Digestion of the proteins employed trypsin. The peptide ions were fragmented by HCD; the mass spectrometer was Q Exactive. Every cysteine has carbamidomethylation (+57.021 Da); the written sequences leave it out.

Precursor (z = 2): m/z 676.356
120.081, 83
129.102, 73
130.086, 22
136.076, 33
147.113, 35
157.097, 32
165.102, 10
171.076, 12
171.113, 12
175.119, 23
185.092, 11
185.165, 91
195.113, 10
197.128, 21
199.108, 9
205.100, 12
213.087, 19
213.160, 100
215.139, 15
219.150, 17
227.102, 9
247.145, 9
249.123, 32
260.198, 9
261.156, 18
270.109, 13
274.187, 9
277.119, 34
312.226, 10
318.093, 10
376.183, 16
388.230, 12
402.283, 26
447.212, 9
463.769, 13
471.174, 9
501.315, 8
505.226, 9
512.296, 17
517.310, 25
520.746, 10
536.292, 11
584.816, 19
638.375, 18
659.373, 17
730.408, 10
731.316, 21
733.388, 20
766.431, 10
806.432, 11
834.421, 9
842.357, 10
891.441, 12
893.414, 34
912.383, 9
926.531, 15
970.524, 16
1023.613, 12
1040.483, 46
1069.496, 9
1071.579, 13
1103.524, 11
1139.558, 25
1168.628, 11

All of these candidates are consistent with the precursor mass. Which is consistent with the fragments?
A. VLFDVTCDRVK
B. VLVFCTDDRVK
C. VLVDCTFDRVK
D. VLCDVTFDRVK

VLVFCTDDRVK, option B. Totals of matched b and y ions: 5 for A, 11 for B, 8 for C and 5 for D.

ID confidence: near certain
Fragment assignments: b2 213.160, a2 185.165, imm F 120.081, y1-H2O 129.102, y8 1040.483, y1 147.113, y7 893.414, y3 402.283, y9 1139.558, y4 517.310, y1-NH3 130.086, y6 733.388, int. VF-CO 219.150, b3 312.226, y8++ 520.746, int. VF 247.145, y7++ 447.212